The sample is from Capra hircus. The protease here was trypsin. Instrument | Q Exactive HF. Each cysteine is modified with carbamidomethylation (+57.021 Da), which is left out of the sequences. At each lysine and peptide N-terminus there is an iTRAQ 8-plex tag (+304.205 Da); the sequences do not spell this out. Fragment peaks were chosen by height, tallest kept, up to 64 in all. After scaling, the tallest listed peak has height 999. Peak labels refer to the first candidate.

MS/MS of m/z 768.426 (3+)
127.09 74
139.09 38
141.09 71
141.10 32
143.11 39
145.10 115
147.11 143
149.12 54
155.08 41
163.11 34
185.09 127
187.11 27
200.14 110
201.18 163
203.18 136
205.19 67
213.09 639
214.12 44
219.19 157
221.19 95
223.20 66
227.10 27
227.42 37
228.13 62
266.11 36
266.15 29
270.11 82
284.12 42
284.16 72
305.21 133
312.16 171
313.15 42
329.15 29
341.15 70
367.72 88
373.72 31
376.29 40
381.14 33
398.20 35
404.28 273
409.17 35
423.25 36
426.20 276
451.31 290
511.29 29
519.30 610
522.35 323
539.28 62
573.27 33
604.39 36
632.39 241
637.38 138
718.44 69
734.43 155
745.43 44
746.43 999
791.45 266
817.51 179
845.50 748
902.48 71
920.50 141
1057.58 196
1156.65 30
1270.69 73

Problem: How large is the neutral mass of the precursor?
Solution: Multiplying (m/z − 1.00728) by 3 gives a neutral mass of 2302.256 Da.

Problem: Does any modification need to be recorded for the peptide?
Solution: None to report.

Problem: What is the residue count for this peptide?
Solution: 16 residues.

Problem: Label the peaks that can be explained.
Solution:
mz,ion
451.31,y1 +K
522.35,y2 +A
637.38,y3 +D
734.43,y4 +P
367.72,y4++
791.45,y5 +G
920.50,y6 +E
404.28,b1 +V
519.30,b2 +D
632.39,b3 +I
746.43,b4 +N
845.50,b5 +V
1057.58,b7 +PD
1156.65,b8 +V
1270.69,b9 +N
902.48,y6-H2O
376.29,a1
604.39,a3
718.44,a4
817.51,a5
127.09,int(GP-CO)
155.08,int(GP)
185.09,int(PD-CO)
200.14,int(IN-CO)
213.09,int(PD)
214.12,int(NV)
228.13,int(IN)
266.11,int(EGP-H2O)
270.11,int(GPD)
284.12,int(EGP)
312.16,int(VPD)
341.15,int(GPDA)
426.20,int(NVPD)
539.28,int(PDVNI)

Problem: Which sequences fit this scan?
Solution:
* VDINVPDVNIEGPDAK 99%